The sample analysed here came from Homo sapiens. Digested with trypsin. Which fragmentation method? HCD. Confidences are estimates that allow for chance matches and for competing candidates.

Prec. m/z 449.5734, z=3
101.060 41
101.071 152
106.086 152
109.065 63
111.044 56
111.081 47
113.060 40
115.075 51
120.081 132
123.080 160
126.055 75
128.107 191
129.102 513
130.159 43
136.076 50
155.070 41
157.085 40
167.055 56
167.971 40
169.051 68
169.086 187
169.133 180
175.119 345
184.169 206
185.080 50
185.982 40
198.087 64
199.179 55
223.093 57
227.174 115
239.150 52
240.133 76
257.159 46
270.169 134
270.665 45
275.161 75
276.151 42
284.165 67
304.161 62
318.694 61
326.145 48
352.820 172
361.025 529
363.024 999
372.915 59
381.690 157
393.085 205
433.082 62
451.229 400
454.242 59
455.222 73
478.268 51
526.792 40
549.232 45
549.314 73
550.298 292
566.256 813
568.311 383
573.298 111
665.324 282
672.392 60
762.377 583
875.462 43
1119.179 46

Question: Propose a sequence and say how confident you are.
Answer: QSQKLPVDFER (firm, 99%)

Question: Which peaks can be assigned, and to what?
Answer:
| m/z | ion |
|---|---|
| 175.12 | y1 |
| 304.16 | y2 |
| 451.23 | y3 |
| 566.26 | y4 |
| 665.32 | y5 |
| 762.38 | y6 |
| 381.69 | y6++ |
| 875.46 | y7 |
| 549.23 | y4-NH3 |
| 198.09 | b2-H2O |
| 326.15 | b3-H2O |
| 454.24 | b4-H2O |
| 455.22 | b4-NH3 |
| 568.31 | b5-NH3 |
| 284.17 | b5-H2O++ |
| 101.07 | a1 |
| 120.08 | immonium F |

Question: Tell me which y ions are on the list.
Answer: y1, y2, y3, y4, y5, y6 and y7.

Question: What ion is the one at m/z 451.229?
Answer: For m/z 451.229, the assignment is y3: the last 3 residues (FER), charge 1+.